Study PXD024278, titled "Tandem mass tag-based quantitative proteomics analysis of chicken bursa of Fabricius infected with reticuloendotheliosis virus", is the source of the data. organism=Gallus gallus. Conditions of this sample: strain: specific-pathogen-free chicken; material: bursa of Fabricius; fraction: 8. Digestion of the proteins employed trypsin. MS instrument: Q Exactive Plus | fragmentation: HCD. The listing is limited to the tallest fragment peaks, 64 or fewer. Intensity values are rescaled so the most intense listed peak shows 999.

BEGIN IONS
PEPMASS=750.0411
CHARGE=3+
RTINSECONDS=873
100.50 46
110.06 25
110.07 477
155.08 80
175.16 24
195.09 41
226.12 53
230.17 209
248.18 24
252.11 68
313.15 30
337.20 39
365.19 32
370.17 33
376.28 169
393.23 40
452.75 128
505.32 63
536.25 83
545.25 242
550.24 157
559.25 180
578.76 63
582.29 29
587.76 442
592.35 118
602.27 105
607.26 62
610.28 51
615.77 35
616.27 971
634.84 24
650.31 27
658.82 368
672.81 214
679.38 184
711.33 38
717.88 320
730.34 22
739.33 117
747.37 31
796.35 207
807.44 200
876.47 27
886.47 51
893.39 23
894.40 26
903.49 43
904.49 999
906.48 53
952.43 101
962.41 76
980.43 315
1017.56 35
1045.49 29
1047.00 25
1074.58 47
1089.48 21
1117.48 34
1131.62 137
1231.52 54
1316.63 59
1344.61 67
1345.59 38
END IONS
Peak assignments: 904.49 (y7), 616.27 (b10²⁺), 110.07 (immonium H), 587.76 (b9²⁺), 717.88 (y13-H2O²⁺), 980.43 (b7), 672.81 (b11²⁺), 230.17 (cleaved tag), 796.35 (b5), 807.44 (y6), 679.38 (y4), 559.25 (b8²⁺), 376.28 (y1), 550.24 (b8-H2O²⁺), 1131.62 (y10), 452.75 (y7²⁺), 592.35 (y3), 739.33 (b4), 952.43 (a7), 155.08 (internal GP), 962.41 (b7-H2O), 252.11 (internal HGG), 1344.61 (b11), 505.32 (y2), 578.76 (b9-H2O²⁺), 607.26 (b10-H2O²⁺), 1231.52 (b10), 226.12 (internal PGA), 610.28 (b3), 886.47 (y7-H2O), 1074.58 (y9), 195.09 (internal HG), 393.23 (b1), 711.33 (a4), 1017.56 (y8), 1117.48 (b8), 365.19 (internal HGGL), 313.15 (internal PGAS), 582.29 (a3), 894.40 (b6 isotope), 634.84 (y11²⁺), 893.39 (b6)
Peptide: (+229.16)-YGC(+57.02)EGPSHGGLPGASSEK(+229.16) [high]
Molecular formula: C90[13C]8H152N24[15N]2O32S
Calculated mass: 2247.0996 Da
Explained intensity: 83%
Backbone bonds with an ion: 15 of 17
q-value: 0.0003
Observed mass: 2247.101 Da
Order taken from the database: G2-C3, G13-A14